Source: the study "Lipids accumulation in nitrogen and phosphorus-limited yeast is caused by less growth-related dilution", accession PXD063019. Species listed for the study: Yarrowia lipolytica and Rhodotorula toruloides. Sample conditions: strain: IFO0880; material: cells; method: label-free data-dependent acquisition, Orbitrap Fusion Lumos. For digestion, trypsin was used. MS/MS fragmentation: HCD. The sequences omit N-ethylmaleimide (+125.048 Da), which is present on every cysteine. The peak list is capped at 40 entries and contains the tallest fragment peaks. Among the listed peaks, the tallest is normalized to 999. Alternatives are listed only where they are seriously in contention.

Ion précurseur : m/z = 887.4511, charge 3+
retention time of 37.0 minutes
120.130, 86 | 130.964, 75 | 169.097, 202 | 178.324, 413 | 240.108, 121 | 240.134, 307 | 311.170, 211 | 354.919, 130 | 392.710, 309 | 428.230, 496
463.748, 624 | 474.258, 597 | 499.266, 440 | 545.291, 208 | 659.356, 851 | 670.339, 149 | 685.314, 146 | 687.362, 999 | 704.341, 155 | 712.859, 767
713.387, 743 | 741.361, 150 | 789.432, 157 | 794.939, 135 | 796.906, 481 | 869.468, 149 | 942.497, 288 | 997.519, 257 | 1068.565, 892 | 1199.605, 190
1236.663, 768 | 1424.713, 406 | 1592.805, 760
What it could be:
1. HAAPPAAAPAAAAPAPQQEGTAPAAPTEK 90%
Modified residues: none | Backbone bonds with an ion: 12 of 28 | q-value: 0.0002 | Protein match: Plasma membrane ATPase (FGENESH: predicted gene_4.96, A0A0K3C9M6) | Protein's organism: Rhodotorula toruloides | Neutral mass: 2659.331 Da | Residues whose order the peaks leave open: H1-A6, P14-A15, P16-Q17, Q18-E19, G20-A22, P23-A25, P26-K29
Ions assigned:
y4	474.258
y7	713.387
y10	942.497
y12	1199.605
y14	1424.713
y14^2	712.859
y16	1592.805
y16^2	796.906
b6	545.291
b8	687.362
b9^2	392.710
b10^2	428.230
b11^2	463.748
b12	997.519
b12^2	499.266
b13	1068.565
b15	1236.663
y14-NH3^2	704.341
int. AP	169.097
int. AAP	240.134